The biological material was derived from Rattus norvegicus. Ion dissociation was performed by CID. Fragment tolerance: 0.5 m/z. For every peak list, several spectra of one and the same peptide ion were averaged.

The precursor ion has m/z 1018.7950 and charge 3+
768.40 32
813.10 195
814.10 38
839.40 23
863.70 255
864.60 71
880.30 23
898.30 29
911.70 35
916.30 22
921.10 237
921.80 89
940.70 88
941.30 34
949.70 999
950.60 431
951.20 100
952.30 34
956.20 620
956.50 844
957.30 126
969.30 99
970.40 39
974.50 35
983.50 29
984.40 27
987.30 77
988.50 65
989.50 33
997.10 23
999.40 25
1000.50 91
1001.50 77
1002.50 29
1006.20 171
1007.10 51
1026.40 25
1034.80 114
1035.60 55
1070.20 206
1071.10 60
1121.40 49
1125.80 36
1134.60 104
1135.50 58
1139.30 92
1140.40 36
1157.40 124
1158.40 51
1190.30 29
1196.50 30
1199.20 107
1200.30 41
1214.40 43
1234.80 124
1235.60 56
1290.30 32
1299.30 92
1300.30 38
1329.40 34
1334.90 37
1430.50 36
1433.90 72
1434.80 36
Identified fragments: y7 = 768.40 | y8 = 839.40 | y15++ = 813.10 | y16++ = 863.70 | y17++ = 921.10 | y18++ = 949.70 | y19++ = 1006.20 | y20++ = 1034.80 | y21++ = 1070.20 | y22++ = 1134.60 | y23++ = 1199.20 | y24++ = 1234.80 | y25++ = 1299.30 | y28+++ = 956.50 | b9 = 916.30 | b10 = 987.30 | b12 = 1157.40 | b15 = 1430.50 | b10-H2O = 969.30 | b13-H2O = 1196.50 | b10-H2O 13C = 970.40 | b12 13C = 1158.40
Best candidate: STPTAEAEEAGIGDTPNMEDQAAGHVTQAR
Confidence: 99%
Backbone bonds with an ion: 14 of 29